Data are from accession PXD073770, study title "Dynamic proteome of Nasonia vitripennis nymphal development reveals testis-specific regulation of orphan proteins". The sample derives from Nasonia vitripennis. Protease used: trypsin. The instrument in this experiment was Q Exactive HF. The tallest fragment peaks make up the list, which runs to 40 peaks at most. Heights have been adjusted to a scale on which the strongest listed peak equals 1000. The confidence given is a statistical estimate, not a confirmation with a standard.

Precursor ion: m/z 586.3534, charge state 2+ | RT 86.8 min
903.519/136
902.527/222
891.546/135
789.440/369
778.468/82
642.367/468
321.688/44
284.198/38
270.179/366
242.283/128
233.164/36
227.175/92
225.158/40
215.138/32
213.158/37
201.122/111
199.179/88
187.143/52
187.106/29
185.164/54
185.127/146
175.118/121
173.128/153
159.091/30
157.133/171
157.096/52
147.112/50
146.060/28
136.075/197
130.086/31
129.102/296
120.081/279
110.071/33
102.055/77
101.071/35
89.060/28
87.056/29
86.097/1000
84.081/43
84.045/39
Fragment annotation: 86.10 Imm-L/I, 120.08 Imm-F, 129.10 a(2), 157.10 b(2), 157.13 internal LA-CO, 159.09 Imm-W, 175.12 y(1), 185.13 internal LA, 185.16 internal VI-CO, 199.18 internal IL-CO, 213.16 internal VI, 227.18 internal IL, 270.18 b(3), 321.69 y(5)(2+), 642.37 y(5), 789.44 y(6), 902.53 y(7)
Best hit: GVILFPWLAR (confident)
Elemental formula: C59H90N14O11 | Precursor mass error: +0.8 ppm | Explained intensity: 71% | Bond coverage: 5 of 9 | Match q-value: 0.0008 | Observed mass: 1170.692 Da | Order not shown by the fragments: G1-V2, P6-A9